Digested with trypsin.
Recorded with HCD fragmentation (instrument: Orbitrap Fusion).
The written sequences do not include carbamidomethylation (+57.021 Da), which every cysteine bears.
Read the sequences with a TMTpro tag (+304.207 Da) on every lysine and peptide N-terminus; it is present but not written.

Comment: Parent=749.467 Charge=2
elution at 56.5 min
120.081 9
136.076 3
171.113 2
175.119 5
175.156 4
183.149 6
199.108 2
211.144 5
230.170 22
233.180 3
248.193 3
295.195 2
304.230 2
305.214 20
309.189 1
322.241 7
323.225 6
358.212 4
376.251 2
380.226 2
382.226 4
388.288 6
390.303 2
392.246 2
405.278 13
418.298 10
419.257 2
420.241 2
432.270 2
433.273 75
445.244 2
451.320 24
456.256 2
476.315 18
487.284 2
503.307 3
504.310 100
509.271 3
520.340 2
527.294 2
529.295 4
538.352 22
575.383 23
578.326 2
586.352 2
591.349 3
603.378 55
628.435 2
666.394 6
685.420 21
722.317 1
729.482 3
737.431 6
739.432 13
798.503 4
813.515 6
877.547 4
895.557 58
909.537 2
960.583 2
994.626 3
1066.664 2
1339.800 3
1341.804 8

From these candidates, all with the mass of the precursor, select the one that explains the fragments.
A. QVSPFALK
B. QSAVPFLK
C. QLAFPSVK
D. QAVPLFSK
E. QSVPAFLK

Option D. Looking at matched b and y ions, we get 2 for A, 3 for B, 2 for C, 11 for D and 2 for E.

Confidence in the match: 99%
Fragment ions: imm. F = 120.081; internal-AV = 171.113; internal-PL-28 = 183.149; internal-PL = 211.144; tag ion = 305.214; internal-PLF = 358.212; a1 = 405.278; b1 = 433.273; internal-PLFS = 445.244; y1 = 451.320; a2 = 476.315; b2-17 = 487.284; b2 = 504.310; y2-18 = 520.340; y2 = 538.352; a3 = 575.383; b3-17 = 586.352; b3 = 603.378; y3 = 685.420; y4 = 798.503; b5 = 813.515; y5-18 = 877.547; y5 = 895.557; b6 = 960.583; y6 = 994.626